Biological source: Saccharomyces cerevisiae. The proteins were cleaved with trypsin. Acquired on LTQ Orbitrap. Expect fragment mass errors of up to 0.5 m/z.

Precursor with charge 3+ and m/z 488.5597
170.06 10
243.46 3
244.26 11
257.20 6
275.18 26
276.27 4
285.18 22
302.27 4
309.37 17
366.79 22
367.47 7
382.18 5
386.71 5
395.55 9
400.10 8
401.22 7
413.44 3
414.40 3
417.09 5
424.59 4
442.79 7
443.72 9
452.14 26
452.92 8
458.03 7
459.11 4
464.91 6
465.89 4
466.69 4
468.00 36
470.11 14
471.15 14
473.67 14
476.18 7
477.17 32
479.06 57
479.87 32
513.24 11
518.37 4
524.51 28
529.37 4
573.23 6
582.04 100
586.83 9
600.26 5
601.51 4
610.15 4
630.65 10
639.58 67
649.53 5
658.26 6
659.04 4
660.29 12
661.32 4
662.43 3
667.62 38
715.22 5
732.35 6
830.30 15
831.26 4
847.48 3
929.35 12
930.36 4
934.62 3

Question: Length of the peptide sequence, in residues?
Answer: Peptide length = 12 residues.

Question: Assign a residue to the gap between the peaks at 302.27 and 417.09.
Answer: The difference is 114.82, which corresponds to aspartate (D), residue mass 115.03.

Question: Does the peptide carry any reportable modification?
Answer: No.

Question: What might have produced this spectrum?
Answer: {"WDDISDDVQDKK": "99%"}

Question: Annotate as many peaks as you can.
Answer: y10(2+) at 582.04 | y11(2+) at 639.58 | y8(2+) at 468.00 | y9(2+) at 524.51 | y2 at 275.18 | y6(2+) or b6(2+) at 366.79 | y5(2+) or b5(2+) at 309.37 | b8(2+) at 473.67 | y2-H2O at 257.20 | b3 at 417.09 | y4 at 518.37 | b2 at 302.27 | y8 at 934.62